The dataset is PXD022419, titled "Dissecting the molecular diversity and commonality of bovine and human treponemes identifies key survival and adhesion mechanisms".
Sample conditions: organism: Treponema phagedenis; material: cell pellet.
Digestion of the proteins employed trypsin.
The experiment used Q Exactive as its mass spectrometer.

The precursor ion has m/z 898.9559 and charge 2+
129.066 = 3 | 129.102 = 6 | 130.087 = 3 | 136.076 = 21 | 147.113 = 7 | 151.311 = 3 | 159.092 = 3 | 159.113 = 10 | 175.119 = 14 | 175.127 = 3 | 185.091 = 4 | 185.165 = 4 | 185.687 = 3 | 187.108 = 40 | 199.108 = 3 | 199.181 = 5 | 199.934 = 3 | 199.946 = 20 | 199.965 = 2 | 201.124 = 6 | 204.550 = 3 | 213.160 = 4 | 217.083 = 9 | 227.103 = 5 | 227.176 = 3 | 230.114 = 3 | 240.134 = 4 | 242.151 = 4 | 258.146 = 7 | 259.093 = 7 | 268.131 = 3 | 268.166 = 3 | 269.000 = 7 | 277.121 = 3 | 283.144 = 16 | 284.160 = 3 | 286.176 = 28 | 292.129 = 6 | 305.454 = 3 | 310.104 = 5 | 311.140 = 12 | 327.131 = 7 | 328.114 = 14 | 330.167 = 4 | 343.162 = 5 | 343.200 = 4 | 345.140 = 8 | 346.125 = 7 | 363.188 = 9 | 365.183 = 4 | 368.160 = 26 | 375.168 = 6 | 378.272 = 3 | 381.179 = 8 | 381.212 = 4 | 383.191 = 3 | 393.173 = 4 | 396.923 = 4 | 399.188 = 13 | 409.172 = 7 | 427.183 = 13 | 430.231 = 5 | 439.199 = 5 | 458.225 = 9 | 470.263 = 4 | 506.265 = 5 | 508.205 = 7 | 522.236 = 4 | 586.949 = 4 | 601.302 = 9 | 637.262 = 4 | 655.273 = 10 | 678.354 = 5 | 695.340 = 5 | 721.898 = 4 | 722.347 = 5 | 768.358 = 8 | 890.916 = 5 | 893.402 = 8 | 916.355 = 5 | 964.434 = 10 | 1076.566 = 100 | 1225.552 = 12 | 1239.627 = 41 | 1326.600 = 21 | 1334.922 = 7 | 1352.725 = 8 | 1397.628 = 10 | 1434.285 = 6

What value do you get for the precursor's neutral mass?
Using (m/z − 1.00728) × 2, the mass is 1795.897 Da.

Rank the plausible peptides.
EESVLYPTSLAMISEK (confident)

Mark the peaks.
1076.566 [y10] | 1239.627 [y11] | 136.076 [Y immonium] | 328.114 [b3-H2O] | 427.183 [b4-H2O] | 363.188 [y3] | 601.302 [int(PTSLAM)] | 1352.725 [y12] | 258.146 [y2-H2O] | 147.113 [y1] | 259.093 [b2] | 346.125 [b3] | 129.102 [y1-H2O] | 678.354 [y6] | 470.263 [int(PTSLA)] | 330.167 [int(ISE)] | 130.087 [y1-NH3]

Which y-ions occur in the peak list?
y1, y3, y6, y10, y11 and y12.